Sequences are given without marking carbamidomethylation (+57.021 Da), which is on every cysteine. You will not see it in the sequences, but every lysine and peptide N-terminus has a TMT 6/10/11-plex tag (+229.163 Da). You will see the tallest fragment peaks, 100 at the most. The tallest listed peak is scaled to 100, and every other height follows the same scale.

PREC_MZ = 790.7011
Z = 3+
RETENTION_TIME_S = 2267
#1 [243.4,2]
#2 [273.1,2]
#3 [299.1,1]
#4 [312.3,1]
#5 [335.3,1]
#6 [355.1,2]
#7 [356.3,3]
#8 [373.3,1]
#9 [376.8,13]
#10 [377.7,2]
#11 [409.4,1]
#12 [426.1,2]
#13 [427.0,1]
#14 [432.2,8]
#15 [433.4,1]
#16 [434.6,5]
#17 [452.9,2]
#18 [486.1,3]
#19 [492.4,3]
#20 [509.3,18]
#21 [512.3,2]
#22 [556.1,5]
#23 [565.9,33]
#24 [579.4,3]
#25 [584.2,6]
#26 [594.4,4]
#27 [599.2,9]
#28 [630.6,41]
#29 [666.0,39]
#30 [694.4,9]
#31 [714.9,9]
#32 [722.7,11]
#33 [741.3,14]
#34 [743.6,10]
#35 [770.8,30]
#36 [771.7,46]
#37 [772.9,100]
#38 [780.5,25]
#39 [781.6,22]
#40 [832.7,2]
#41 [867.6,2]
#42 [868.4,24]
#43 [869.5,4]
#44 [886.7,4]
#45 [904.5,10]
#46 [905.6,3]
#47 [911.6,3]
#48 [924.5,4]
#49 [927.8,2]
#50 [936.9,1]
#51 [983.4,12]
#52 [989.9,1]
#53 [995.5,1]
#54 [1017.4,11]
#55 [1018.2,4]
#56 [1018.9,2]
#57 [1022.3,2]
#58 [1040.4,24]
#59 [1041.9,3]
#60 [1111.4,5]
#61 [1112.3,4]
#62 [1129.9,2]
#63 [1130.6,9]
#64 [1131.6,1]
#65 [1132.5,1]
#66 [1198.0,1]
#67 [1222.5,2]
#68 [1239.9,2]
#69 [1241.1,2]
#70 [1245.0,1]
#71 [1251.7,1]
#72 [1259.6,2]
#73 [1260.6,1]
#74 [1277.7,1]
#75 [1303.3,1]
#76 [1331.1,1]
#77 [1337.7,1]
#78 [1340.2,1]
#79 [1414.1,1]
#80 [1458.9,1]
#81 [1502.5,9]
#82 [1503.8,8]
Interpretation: FDSPDLLLEAGDPATS[Phospho]PCR - 98%
PTMs: phosphorylation on S16; Error: +0.1 ppm; Intensity explained: 43%; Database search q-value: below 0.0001
Matched peaks:
| m/z | ion |
|---|---|
| 630.6 | b9(2+) |
| 666.0 | b10(2+) |
| 565.9 | b8(2+) |
| 1040.4 | y9 |
| 868.4 | y7 |
| 509.3 | b7(2+) |
| 741.3 | y14-H3PO4(2+) |
| 983.4 | y8 |
| 904.5 | b6 |
| 694.4 | b11(2+) |
| 599.2 | y4 |
| 1130.6 | b8 |
| 432.2 | y3 |
| 1111.4 | y10 |
| 556.1 | y10(2+) |
| 434.6 | y7(2+) |
| 869.5 | y7 13C |
| 1112.3 | y10 13C |
| 886.7 | b15(2+) |
| 905.6 | b6 13C |
| 579.4 | b3 |
| 1259.6 | b9 |
| 1260.6 | b9 13C |
| 1131.6 | b8 13C |

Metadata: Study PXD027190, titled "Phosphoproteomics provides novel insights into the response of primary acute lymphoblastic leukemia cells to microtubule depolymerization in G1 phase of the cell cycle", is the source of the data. Organism of origin: Homo sapiens. Conditions of this sample: strain: ALL-5 primary acute lymphoblastic leukemia cells; material: cells (G1 phase, elutriated); health: acute lymphoblastic leukemia; medium: Iscove's Modified Dulbecco's Medium with supplements; extract: phosphopeptide enriched (TiO2 and Fe-NTA). The digestion used trypsin. Mass spectrometer used: Orbitrap Fusion Lumos. Fragment tolerance: 0.5 m/z.